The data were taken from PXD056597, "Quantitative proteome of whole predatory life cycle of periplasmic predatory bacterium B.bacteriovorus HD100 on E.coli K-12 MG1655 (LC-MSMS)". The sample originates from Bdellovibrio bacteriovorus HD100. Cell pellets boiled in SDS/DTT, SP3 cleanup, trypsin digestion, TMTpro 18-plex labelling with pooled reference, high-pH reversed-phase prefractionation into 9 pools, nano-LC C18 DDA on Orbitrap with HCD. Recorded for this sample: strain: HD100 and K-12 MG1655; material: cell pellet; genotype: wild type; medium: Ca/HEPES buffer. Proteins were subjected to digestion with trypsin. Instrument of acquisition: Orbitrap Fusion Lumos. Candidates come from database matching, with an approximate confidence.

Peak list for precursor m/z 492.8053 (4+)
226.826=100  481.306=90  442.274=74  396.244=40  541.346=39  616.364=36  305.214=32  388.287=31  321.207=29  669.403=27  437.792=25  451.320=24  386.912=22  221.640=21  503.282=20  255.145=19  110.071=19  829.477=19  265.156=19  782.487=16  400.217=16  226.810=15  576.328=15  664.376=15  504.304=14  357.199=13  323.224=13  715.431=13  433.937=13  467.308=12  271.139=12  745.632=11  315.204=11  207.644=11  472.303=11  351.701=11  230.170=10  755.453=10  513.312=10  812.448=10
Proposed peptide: (+304.21)-HSK(+304.21)PQLQVGLPR - secure
PTMs: a TMTpro tag on the N-terminus and a TMTpro tag on K3 | Formula: C76[13C]14H152N22[15N]4O22 | Explained intensity: 50% | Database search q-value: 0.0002 | From protein: Isopenicillin N epimerase (Bd2034, Q6MLH6) | Precursor neutral mass: 1967.192 Da
Peak identities:
226.826=100[n/a]  481.306=90[b(3)++]  442.274=74[b(1)]  396.244=40[b(5)+++]  541.346=39[y(5)]  616.364=36[n/a]  305.214=32[cleaved tag]  388.287=31[n/a]  321.207=29[b(3)+++]  669.403=27[y(6)]  437.792=25[n/a]  451.320=24[n/a]  386.912=22[n/a]  221.640=21[b(1)++]  503.282=20[n/a]  255.145=19[y(2)-NH3]  110.071=19[imm H]  829.477=19[n/a]  265.156=19[b(2)++]  782.487=16[y(7)]  400.217=16[n/a]  226.810=15[n/a]  576.328=15[n/a]  664.376=15[n/a]  504.304=14[y(9)++]  357.199=13[n/a]  323.224=13[n/a]  715.431=13[n/a]  433.937=13[b(6)+++]  467.308=12[n/a]  271.139=12[n/a]  745.632=11[n/a]  315.204=11[n/a]  207.644=11[n/a]  472.303=11[b(3)-H2O++]  351.701=11[n/a]  230.170=10[n/a]  755.453=10[b(8)-NH3++]  513.312=10[n/a]  812.448=10[n/a]